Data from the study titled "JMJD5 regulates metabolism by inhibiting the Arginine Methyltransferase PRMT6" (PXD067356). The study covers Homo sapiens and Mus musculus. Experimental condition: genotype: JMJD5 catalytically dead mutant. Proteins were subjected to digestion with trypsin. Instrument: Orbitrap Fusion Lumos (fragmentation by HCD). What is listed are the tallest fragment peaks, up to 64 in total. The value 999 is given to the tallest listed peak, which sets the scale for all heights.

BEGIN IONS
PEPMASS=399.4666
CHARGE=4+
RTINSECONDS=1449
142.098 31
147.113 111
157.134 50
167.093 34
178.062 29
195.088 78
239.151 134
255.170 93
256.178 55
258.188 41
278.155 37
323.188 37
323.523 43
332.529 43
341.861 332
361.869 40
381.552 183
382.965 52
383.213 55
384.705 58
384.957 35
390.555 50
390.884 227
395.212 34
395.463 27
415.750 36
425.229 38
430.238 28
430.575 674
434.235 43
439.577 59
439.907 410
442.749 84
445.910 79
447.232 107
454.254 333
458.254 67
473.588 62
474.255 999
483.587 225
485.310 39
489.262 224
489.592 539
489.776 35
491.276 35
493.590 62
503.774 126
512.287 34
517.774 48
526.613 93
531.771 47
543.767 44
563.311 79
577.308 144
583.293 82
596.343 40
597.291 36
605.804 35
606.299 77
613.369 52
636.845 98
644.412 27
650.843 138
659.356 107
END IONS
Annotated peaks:
y1 147.113
b2-NH3 239.151
b4++ 255.170
b2 256.178
y2 278.155
b8+++ 341.861
b9+++ 390.884
p-NH3++++ 395.212
p-NH3++++ 13C 395.463
b7++ 434.235
b10+++ 439.907
y10+++ 447.232
b11+++ 483.587
b8-NH3++ 503.774
b8++ 512.287
y8++ 543.767
b9-NH3++ 577.308
b10-NH3++ 650.843
b10++ 659.356
Sequence: VRPRPTC(+57.02)RFFMK (confidence 99%)
Chemical formula: C71H115N23O15S2
Error: -0.7 ppm
Intensity explained: 33%
Bonds covered: 7 of 11
Residues the ladder does not order: V1-R2, P3-R4, P5-C7